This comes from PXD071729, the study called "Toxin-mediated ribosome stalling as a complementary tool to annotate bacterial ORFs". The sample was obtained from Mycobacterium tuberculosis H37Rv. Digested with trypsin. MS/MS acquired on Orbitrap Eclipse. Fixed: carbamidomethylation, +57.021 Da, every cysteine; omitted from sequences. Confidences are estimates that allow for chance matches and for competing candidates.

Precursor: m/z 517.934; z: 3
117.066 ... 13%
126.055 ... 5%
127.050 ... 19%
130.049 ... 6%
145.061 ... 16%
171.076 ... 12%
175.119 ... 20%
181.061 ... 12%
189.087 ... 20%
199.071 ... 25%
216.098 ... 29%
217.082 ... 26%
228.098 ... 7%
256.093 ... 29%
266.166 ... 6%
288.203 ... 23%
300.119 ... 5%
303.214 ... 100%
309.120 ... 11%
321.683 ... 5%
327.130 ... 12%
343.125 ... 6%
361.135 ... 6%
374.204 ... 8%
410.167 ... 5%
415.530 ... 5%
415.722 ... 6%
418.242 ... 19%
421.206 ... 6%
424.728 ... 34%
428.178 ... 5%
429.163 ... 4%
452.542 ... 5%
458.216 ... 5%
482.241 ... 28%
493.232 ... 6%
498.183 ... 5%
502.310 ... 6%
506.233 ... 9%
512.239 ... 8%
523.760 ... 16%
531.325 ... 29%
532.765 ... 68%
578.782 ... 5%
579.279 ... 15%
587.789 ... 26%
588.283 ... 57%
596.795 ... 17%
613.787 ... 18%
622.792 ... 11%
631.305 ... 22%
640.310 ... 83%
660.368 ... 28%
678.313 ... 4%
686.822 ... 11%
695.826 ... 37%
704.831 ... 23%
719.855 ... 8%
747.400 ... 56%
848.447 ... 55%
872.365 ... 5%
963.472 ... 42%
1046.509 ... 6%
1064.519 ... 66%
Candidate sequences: {"IDDVHQGEGVAAGKR": 0.90}
Formula: C64H106N22O23
Monoisotopic mass: 1550.7801 Da
Share of listed intensity explained: 10%
Measured neutral mass: 1550.780 Da
Stretches of unproven order: D2-V10, A11-G13
Peak assignments: 175.119 -> y1; 303.214 -> y2; 502.310 -> y5; 719.855 -> y14++
Probably mixed in: GSESQTDTSELDKR [z=3] - 145.061 -> b2; 361.135 -> b4; 418.242 -> y3; 531.325 -> y4; 660.368 -> y5; 747.400 -> y6; 848.447 -> y7; 963.472 -> y8; 1064.519 -> y9